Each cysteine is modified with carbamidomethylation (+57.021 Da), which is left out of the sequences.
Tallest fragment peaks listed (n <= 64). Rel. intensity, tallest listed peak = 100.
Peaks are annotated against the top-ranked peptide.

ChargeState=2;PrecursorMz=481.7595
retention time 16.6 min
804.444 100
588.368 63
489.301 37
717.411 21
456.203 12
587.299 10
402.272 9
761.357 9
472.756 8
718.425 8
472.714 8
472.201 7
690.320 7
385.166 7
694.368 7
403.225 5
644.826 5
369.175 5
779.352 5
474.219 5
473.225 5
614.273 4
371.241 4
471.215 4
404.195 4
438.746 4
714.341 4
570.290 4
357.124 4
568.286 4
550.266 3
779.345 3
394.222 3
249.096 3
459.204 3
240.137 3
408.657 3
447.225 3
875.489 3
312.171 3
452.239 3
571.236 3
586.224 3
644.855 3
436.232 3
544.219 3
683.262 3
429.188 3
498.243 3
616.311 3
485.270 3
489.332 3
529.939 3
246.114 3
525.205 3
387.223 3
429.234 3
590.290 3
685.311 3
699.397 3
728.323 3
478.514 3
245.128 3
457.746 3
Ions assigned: 402.272 is y4 | 489.301 is y5 +S | 588.368 is y6 +V | 717.411 is y7 +E | 804.444 is y8 +S | 875.489 is y9 +A | 474.219 is b5 | 699.397 is y7-H2O | 429.234 is y9-H2O 2+ | 456.203 is b5-H2O | 614.273 is b7-H2O | 472.756 is p-H2O 2+
Leading candidate: SASEVSALAK (near certain, 99%)
Modifications: none | Formula: C40H71N11O16 | Monoisotopic mass: 961.5080 Da | Bond coverage: 6 of 9 | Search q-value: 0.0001 | Order not shown by the fragments: A7-K10

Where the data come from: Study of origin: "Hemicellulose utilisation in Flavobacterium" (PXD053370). Sample source (organism): Flavobacterium sp. F52. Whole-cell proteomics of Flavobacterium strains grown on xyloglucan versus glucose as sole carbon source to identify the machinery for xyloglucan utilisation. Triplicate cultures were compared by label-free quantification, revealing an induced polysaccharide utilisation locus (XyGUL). Conditions of this sample: material: whole cells; medium: minimal A medium with glucose. Enzyme used for proteolysis: trypsin. The instrument in this experiment was Orbitrap Fusion.